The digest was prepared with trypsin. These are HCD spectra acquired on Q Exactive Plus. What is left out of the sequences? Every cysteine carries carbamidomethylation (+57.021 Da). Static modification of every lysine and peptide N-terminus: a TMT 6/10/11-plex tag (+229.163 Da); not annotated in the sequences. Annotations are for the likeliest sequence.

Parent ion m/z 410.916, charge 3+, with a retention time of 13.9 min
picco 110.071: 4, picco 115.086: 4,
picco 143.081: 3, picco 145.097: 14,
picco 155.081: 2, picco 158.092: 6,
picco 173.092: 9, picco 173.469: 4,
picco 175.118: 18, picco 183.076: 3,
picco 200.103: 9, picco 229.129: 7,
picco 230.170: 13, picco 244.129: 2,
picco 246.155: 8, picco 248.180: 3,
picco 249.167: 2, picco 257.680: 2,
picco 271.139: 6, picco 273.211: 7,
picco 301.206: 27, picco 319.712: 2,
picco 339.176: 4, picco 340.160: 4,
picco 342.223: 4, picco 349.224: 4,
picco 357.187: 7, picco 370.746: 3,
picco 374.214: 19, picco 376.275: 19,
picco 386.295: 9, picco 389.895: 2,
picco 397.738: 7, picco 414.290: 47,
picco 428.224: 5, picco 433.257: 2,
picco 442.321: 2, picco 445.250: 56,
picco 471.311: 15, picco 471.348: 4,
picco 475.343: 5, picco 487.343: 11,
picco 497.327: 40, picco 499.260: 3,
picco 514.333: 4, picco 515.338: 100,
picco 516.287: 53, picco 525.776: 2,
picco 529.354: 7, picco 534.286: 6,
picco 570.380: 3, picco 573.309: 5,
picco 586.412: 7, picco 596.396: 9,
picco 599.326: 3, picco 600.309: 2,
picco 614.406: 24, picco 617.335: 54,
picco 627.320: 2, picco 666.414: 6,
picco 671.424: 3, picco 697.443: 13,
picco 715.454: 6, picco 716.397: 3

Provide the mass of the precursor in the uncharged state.
Neutral mass = 3 × (m/z − 1.00728) = 1229.726 Da.

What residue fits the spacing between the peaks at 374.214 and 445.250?
Delta = 71.036; match: alanine (A) (residue mass 71.037).

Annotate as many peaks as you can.
  115.09 int AA-28
  143.08 int AA
  145.10 int TA-28
  155.08 int TA-18
  158.09 y1-17
  173.09 int TA
  175.12 y1
  200.10 int AQ
  229.13 y2-17
  230.17 cleaved tag
  244.13 int TAA
  246.16 y2
  271.14 int AAQ
  273.21 a1
  301.21 b1
  357.19 y3-17
  374.21 y3
  386.30 a2
  414.29 b2
  428.22 y4-17
  445.25 y4
  487.34 a3
  497.33 b3-18
  499.26 y5-17
  515.34 b3
  516.29 y5
  586.41 a4
  596.40 b4-18
  599.33 y6-18
  600.31 y6-17
  614.41 b4
  617.34 y6
  697.44 b5-18
  715.45 b5
  716.40 y7

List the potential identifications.
ALTVTAAQAR
Match probability: 99%

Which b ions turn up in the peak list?
b1, b2, b3, b4 and b5.

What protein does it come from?
D-xylose 1-dehydrogenase (NADP(+), D-xylono-1,5-lactone-forming) (CTHT_0008410, G0S017, Chaetomium thermophilum), residues 112 to 121.

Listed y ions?
y1, y2, y3, y4, y5, y6 and y7.

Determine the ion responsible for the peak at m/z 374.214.
The m/z 374.214 peak is y3, meaning the last 3 residues (QAR), charge 1+.